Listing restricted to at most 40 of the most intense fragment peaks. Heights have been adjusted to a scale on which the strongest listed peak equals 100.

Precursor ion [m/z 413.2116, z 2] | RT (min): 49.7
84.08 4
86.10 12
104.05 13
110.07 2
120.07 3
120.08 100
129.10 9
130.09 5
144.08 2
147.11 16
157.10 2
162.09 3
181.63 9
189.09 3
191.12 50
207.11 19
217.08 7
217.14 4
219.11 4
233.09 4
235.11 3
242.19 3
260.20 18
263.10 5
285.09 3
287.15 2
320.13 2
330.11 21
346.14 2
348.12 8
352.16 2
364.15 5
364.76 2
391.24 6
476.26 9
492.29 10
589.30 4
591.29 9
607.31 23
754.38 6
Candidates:
- AFDTMLK	99%
Modifications: none | Chemical formula: C37H60N8O11S | Monoisotopic mass: 824.4102 Da | Error: -1.9 ppm | Matched intensity: 82% | Bonds covered: 6 of 6 | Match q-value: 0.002 | Precursor neutral mass: 824.409 Da
Marked peaks: [(147.11, "y1"), (260.20, "y2"), (391.24, "y3"), (492.29, "y4"), (607.31, "y5"), (754.38, "y6"), (219.11, "b2"), (129.10, "y1-H2O"), (130.09, "y1-NH3"), (242.19, "y2-H2O"), (589.30, "y5-H2O"), (191.12, "a2"), (189.09, "DT-CO internal"), (217.08, "DT internal"), (233.09, "TM internal"), (235.11, "FD-CO internal"), (263.10, "FD internal"), (330.11, "DTM-H2O internal"), (346.14, "FDT-H2O internal"), (348.12, "DTM internal"), (364.15, "FDT internal"), (84.08, "Imm-K-NH3"), (86.10, "Imm-L/I"), (104.05, "Imm-M"), (120.08, "Imm-F")]

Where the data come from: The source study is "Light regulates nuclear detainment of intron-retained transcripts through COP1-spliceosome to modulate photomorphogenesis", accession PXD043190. Sample organism: Arabidopsis thaliana. The sample: genotype: DCS1 overexpression (YFP tag); treatment: immunoprecipitation bait DCS1 (YFP tag). For digestion, trypsin was used. Fragmentation by HCD; spectra measured on Orbitrap Fusion.